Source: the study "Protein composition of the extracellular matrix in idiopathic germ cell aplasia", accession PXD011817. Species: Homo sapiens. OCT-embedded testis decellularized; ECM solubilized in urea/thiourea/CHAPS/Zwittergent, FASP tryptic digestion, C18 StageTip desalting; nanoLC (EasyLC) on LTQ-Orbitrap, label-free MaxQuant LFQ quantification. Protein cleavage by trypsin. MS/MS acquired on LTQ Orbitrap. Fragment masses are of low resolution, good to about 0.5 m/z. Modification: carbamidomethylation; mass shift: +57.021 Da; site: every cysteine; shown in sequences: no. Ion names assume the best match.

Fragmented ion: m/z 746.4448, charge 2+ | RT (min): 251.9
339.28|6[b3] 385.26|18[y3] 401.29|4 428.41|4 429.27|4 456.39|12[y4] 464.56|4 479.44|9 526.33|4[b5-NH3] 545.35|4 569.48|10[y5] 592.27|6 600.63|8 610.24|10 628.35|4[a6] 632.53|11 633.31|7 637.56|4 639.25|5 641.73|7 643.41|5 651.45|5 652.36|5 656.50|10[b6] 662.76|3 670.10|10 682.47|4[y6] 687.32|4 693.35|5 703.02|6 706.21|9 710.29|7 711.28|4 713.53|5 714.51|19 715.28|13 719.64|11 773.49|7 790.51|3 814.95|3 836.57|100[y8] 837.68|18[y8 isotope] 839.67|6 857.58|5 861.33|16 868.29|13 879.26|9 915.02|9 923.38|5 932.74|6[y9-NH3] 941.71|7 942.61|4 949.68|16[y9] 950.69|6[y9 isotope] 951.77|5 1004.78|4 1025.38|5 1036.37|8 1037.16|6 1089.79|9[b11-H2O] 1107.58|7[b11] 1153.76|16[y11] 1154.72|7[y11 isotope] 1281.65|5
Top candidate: PLQGM(+15.99)LPGLLAPLR
P(correct): 0.99
Mods: oxidation on M5 | Theoretical neutral mass: 1490.8643 Da | Precursor error: +7.2 ppm | Bonds covered: 7 of 13 | Source protein: Collagen alpha-3(VI) chain (COL6A3, P12111) | Neutral mass: 1490.875 Da | Cleavage: one end was not made by the enzyme